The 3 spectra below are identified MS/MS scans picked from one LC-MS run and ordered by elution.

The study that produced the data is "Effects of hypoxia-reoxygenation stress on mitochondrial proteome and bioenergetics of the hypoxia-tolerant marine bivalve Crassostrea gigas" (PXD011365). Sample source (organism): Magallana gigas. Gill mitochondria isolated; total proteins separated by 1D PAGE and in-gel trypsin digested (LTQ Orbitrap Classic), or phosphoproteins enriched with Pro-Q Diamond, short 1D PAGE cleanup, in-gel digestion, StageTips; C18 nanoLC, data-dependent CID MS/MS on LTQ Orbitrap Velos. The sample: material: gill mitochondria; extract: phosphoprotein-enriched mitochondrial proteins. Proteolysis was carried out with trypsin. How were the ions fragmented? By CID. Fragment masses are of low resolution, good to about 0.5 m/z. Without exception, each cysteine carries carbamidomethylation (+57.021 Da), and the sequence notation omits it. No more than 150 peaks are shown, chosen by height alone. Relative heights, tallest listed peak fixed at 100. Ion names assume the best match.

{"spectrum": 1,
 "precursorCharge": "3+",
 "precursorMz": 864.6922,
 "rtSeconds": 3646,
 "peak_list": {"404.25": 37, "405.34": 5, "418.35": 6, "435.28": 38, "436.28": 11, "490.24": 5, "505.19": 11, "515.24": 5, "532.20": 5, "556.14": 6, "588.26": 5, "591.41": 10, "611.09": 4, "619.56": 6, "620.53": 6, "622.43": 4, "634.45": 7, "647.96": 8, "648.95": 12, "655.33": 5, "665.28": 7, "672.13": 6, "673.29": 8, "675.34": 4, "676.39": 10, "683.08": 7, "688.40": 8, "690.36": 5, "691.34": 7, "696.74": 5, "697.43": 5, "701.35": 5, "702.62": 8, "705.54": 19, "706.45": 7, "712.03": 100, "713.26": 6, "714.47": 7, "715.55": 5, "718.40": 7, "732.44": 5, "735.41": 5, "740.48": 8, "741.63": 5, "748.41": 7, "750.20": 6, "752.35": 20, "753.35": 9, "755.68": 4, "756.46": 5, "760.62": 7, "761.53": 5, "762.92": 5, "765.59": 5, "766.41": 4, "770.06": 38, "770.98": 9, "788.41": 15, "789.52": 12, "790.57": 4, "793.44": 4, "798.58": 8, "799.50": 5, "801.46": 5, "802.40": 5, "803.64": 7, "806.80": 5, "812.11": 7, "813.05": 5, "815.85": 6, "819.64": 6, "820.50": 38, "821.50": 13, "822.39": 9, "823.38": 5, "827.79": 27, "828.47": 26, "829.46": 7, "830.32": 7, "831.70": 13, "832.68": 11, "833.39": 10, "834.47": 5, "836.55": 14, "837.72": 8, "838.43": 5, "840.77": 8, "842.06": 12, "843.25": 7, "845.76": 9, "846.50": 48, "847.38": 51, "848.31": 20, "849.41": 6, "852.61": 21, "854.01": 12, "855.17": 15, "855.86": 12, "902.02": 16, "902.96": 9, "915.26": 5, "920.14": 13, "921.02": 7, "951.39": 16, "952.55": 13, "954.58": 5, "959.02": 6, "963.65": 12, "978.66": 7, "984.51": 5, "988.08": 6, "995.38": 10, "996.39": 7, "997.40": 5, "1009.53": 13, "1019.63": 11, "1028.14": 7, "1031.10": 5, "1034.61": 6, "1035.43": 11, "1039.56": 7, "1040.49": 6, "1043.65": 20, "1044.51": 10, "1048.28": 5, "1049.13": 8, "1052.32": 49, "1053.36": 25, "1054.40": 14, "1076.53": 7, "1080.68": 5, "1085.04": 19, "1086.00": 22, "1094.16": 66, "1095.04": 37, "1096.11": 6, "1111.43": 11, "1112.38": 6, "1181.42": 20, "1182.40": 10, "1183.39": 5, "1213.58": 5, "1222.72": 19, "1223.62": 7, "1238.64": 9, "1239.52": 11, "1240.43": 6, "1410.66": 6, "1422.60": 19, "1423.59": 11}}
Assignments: y13(2+) at 712.03, b19(2+) at 1094.16, y9 at 1052.32, y15(2+) at 820.50, b13(2+) at 770.06, y3 at 404.25, y9 isotope at 1053.36, b18(2+) at 1043.65, y10 at 1181.42, y6 at 752.35, y13 at 1422.60, b19-H2O(2+) at 1085.04, b12(2+) at 705.54, b21(2+) or y21-H2O(2+) at 1222.72, y16(2+) at 902.02, b7 at 951.39, b6 at 788.41, b16(2+) at 920.14, b11(2+) at 648.95, b17(2+) at 963.65, b10 at 1239.52, y4 at 505.19, y9-NH3 at 1035.43, y13 isotope at 1423.59, b8 at 1111.43, y12(2+) at 676.39, y10 isotope at 1182.40, y10(2+) at 591.41, y8 at 995.38, y6 isotope at 753.35, b14(2+) at 798.58, y11(2+) at 647.96, y8 isotope at 996.39, y5 at 665.28, b10 isotope at 1240.43, b8 isotope at 1112.38, y3 isotope at 405.34, b5 at 675.34
Proposed peptides:
#1 QEECQLYCGAGLEGQDSCTPCK via the M+2 peak (probable, 90%)

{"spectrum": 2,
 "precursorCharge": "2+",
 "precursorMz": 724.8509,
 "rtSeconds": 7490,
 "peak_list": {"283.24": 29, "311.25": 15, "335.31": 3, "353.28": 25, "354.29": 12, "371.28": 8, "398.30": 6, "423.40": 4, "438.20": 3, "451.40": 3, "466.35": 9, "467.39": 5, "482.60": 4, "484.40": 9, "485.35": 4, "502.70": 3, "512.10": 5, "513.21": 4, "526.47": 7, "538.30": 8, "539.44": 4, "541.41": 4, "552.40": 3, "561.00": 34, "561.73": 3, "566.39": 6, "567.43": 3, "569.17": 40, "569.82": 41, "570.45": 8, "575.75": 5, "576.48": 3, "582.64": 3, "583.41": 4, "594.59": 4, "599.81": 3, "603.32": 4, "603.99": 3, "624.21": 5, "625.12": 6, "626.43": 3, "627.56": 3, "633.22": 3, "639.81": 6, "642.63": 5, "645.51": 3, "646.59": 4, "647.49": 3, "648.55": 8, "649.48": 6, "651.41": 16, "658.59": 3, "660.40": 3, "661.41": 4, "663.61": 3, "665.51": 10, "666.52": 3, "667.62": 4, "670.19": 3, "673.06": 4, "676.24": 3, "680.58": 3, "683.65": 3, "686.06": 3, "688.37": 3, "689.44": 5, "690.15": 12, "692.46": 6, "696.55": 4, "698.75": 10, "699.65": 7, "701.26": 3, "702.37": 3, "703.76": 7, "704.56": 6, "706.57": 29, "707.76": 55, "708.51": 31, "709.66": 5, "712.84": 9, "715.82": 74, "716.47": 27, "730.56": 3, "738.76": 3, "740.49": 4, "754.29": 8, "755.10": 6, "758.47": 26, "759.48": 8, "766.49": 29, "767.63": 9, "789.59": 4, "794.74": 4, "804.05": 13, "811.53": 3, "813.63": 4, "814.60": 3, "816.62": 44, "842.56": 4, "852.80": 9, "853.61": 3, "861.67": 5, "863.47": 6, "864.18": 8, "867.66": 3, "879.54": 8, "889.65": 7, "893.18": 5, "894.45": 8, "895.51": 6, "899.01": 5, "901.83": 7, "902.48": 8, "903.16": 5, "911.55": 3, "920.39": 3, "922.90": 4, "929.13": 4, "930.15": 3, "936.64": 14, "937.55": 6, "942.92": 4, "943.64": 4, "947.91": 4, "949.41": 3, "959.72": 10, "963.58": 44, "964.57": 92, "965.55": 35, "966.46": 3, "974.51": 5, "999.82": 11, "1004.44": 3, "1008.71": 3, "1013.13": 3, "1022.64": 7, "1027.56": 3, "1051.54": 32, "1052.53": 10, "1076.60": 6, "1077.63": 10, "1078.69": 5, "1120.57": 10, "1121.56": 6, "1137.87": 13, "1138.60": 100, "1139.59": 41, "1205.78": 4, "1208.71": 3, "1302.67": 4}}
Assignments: y10 at 1138.60, parent-H2O(2+) at 715.82, y10(2+) at 569.82, y10 isotope at 1139.59, y9 at 1051.54, a2 at 283.24, y6 at 766.49, y5 at 651.41, b2 at 311.25, y8 at 936.64, y9 isotope at 1052.53, y10-H2O at 1120.57, y6 isotope at 767.63, b8-NH3 at 894.45, y4 at 538.30, y7 at 879.54, b3 at 398.30, y8 isotope at 937.55, b8-NH3 isotope at 895.51, y3 at 423.40, b11 at 1302.67, b8 at 911.55
Proposed peptides:
#1 FYSN(+0.98)GIDLDYLK (confident, 98%)

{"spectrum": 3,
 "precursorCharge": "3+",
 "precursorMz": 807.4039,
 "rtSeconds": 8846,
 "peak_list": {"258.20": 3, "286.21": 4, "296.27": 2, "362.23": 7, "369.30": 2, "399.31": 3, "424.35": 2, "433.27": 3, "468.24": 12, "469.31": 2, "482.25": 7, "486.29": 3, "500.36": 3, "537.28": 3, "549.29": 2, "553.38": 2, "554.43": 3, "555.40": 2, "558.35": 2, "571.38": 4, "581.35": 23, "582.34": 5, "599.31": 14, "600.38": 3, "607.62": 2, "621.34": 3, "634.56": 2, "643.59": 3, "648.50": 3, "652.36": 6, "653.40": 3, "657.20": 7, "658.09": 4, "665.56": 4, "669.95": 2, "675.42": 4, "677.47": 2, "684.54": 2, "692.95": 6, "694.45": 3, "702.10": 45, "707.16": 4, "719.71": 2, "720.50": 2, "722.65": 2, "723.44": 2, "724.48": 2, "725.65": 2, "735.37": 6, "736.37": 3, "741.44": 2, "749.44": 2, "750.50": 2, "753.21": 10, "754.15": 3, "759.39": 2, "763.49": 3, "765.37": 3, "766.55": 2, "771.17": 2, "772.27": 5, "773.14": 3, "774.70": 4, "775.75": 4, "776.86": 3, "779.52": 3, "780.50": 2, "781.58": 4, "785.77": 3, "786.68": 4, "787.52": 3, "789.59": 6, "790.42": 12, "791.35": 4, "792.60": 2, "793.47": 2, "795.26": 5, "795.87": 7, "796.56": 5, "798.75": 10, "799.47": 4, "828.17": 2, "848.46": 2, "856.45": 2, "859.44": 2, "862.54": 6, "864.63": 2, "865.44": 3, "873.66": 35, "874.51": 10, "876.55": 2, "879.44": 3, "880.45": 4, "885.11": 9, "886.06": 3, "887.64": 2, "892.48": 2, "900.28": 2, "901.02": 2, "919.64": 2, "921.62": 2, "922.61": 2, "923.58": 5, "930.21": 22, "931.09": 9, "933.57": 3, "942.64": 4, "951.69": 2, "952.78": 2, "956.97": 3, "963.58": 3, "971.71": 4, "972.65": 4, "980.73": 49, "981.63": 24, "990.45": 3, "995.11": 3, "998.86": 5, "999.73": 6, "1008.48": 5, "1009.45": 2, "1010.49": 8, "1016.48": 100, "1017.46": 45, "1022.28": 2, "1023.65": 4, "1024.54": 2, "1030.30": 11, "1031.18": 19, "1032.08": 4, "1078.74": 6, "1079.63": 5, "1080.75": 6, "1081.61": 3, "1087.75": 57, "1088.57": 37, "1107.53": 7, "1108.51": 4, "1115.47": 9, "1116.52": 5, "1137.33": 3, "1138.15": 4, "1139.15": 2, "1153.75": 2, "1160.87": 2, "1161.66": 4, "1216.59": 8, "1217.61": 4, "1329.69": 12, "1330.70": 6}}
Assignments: y19(2+) at 1087.75, y17(2+) at 980.73, y15(2+) at 873.66, y16(2+) at 930.21, b7 at 790.42, y18(2+) at 1030.30, b16(2+) at 885.11, y9 at 1107.53, b3 at 362.23, y5 at 652.36, y8 at 1008.48, b6 at 675.42, y9 isotope at 1108.51, b7 isotope at 791.35, y7 at 879.44, y4 at 537.28, y5 isotope at 653.40, y6 at 765.37, y8 isotope at 1009.45
Proposed peptides:
#1 VFDVTLN(+0.98)GEHTVVENLDIYNK (probable, 95%)